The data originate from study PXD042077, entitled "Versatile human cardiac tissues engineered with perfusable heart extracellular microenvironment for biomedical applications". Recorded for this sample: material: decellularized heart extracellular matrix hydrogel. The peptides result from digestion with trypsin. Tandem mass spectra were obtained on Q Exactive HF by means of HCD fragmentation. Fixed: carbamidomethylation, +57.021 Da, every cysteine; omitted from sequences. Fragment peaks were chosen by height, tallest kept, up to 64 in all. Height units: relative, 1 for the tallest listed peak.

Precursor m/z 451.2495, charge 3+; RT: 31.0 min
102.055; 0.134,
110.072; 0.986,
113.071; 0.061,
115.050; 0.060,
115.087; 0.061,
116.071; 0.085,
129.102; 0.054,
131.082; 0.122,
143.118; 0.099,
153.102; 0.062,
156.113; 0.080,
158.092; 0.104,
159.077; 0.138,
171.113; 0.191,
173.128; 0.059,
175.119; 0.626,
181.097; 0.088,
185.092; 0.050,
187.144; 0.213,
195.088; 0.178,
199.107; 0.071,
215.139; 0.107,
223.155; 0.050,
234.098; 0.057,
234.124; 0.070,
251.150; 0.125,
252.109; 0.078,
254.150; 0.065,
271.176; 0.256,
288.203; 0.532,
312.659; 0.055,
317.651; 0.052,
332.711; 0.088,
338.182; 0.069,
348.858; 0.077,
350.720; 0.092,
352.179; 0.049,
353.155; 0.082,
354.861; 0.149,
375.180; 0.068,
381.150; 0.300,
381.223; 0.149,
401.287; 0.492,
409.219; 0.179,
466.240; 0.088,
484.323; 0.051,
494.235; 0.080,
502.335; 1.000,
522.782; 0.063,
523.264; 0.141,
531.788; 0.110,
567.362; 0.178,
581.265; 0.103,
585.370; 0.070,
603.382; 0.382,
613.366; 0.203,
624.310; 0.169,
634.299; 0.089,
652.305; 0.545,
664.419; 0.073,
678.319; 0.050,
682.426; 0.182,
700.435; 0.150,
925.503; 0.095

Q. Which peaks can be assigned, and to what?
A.
  502.335 y4
  110.072 imm H
  175.119 y1
  652.305 b7
  288.203 y2
  401.287 y3
  603.382 y5
  381.150 internal-HGGE
  271.176 y2-NH3
  187.144 internal-TI-CO
  171.113 internal-PT-CO
  682.426 y6-H2O
  409.219 b4
  195.088 internal-HG
  624.310 a7
  700.435 y6
  381.223 a4
  523.264 b6
  159.077 b2
  102.055 imm E
  251.150 internal-LH
  131.082 a2
  531.788 y10-H2O++
  215.139 internal-TI
  158.092 y1-NH3
  925.503 y9-H2O
  350.720 y6++
  634.299 b7-H2O
  181.097 internal-PT-H2O
  466.240 b5
  252.109 internal-HGG
  199.107 internal-PT
  585.370 y5-H2O
  338.182 internal-SLH
  375.180 b8++
  254.150 b3-H2O
  115.050 internal-GG
  317.651 b7-H2O++
  484.323 y4-H2O
  223.155 internal-LH-CO

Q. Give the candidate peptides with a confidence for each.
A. ASLHGGEPTTILR
Assignment confidence: 99%
Alternative assignments: -

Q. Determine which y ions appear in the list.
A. y1, y2, y3, y4, y5 and y6.

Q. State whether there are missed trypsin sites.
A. No missed sites.